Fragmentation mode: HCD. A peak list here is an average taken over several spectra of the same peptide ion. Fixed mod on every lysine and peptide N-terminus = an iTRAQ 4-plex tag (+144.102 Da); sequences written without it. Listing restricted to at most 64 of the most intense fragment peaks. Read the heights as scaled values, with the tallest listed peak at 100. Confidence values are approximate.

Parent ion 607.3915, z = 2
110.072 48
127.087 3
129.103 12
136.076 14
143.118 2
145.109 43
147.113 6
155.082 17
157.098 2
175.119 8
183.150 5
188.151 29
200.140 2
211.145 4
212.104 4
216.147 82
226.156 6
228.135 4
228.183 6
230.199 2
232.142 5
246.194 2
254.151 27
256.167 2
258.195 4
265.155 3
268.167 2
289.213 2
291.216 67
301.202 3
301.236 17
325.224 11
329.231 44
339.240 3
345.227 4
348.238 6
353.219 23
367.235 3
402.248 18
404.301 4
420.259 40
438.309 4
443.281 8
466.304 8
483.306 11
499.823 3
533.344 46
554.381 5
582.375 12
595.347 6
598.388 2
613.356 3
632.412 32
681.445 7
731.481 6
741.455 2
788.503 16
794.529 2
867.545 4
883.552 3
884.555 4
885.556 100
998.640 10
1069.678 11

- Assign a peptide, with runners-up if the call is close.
  ALPGVVIEK
Posterior probability: 0.99

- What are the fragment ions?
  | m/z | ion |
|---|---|
| 127.087 | internal-PG-CO |
| 129.103 | internal-GV-CO |
| 145.109 | cleaved tag |
| 155.082 | internal-PG |
| 157.098 | internal-GV |
| 183.150 | internal-LP-CO |
| 188.151 | a1 |
| 211.145 | internal-LP |
| 216.147 | b1 |
| 254.151 | internal-PGV |
| 256.167 | internal-GVV |
| 268.167 | internal-LPG |
| 291.216 | y1 |
| 301.236 | a2 |
| 329.231 | b2 |
| 353.219 | internal-PGVV |
| 367.235 | internal-LPGV |
| 402.248 | y2-H2O |
| 420.259 | y2 |
| 443.281 | y7++ |
| 466.304 | internal-PGVVI |
| 483.306 | b4 |
| 499.823 | y8++ |
| 533.344 | y3 |
| 554.381 | a5 |
| 582.375 | b5 |
| 595.347 | internal-PGVVIE |
| 598.388 | p-H2O++ |
| 632.412 | y4 |
| 681.445 | b6 |
| 731.481 | y5 |
| 788.503 | y6 |
| 794.529 | b7 |
| 867.545 | y7-H2O |
| 885.556 | y7 |
| 998.640 | y8 |

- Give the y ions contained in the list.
  y1, y2, y3, y4, y5, y6, y7 and y8.

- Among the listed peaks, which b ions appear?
  b1, b2, b4, b5, b6 and b7.